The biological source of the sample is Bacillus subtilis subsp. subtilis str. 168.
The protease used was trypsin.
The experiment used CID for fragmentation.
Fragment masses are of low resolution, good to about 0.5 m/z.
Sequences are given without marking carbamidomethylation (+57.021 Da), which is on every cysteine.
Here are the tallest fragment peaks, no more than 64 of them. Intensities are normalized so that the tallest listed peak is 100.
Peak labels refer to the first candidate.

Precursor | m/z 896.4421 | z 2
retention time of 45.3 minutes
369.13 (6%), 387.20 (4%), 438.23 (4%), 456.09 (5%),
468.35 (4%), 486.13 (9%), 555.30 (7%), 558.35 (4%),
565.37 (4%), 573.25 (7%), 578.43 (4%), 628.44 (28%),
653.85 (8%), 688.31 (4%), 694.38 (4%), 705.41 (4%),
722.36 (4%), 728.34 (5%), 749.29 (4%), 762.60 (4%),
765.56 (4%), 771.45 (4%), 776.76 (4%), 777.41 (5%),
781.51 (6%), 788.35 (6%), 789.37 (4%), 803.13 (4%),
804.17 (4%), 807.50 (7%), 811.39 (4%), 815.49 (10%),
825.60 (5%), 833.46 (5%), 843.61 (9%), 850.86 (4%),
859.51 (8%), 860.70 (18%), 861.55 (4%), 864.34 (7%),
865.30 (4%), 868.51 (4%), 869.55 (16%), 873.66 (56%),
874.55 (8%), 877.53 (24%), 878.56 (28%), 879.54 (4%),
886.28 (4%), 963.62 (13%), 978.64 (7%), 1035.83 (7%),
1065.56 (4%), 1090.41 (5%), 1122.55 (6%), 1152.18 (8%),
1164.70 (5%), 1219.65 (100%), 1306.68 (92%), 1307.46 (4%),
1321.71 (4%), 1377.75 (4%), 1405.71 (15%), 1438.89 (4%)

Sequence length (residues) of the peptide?
It contains 17 residues.

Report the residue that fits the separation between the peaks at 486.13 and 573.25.
The match is serine (S): gap 87.12, residue mass 87.03.

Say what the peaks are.
mz,ion
565.37,y(5)
728.34,y(6) +Y
815.49,y(7) +S
978.64,y(8) +Y
1065.56,y(9) +S
1122.55,y(10) +G
1219.65,y(11) +P
1306.68,y(12) +S
653.85,y(12)++
1405.71,y(13) +V
387.20,b(4)
486.13,b(5) +V
573.25,b(6) +S
369.13,b(4)-H2O
468.35,b(5)-H2O
555.30,b(6)-H2O

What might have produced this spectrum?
{"ADSLVSPGSYSYGTFLK": "near certain"}

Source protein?
Minor extracellular protease Vpr (vpr, P29141), residues 596 to 612.

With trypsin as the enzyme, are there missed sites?
It has none.

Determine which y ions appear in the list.
y5, y6, y7, y8, y9, y10, y11, y12 and y13.

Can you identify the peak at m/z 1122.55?
Assignment for m/z 1122.55: y(10), i.e. the last 10 residues (GSYSYGTFLK), charge 1+.